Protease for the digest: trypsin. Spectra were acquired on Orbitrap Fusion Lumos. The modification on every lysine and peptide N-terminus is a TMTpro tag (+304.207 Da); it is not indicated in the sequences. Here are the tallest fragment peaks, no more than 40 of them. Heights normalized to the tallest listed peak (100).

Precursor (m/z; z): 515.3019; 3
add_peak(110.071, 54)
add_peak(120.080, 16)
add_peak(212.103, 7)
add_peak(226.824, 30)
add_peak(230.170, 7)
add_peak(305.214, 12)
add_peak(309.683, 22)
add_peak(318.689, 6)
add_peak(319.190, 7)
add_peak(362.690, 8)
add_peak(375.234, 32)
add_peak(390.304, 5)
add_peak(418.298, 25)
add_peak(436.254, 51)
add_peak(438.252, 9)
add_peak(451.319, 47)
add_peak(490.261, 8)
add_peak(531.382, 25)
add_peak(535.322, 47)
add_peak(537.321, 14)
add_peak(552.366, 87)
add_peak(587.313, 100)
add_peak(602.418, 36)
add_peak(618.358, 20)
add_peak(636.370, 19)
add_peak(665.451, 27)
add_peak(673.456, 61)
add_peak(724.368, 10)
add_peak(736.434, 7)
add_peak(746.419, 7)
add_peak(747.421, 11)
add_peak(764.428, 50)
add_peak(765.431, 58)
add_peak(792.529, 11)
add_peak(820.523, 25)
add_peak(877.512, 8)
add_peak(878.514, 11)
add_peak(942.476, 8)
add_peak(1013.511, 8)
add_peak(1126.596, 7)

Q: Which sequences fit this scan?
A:
  ILAAFHPDLSR | high, 99%

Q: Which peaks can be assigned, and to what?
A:
110.071,imm(H)
120.080,imm(F)
305.214,whole tag
362.690,y6^2+
375.234,y3
390.304,a1
418.298,b1
490.261,y4
531.382,b2
587.313,y5
602.418,b3
673.456,b4
724.368,y6
792.529,a5
820.523,b5
942.476,y8
1013.511,y9
1126.596,y10
Apparently also in the isolation window: MVTQILTK, charge 3, m/z 514.66; its peaks: y1 451.319, b2 535.322, y2 552.366, b3 636.370, y3 665.451, b4 764.428, b5 877.512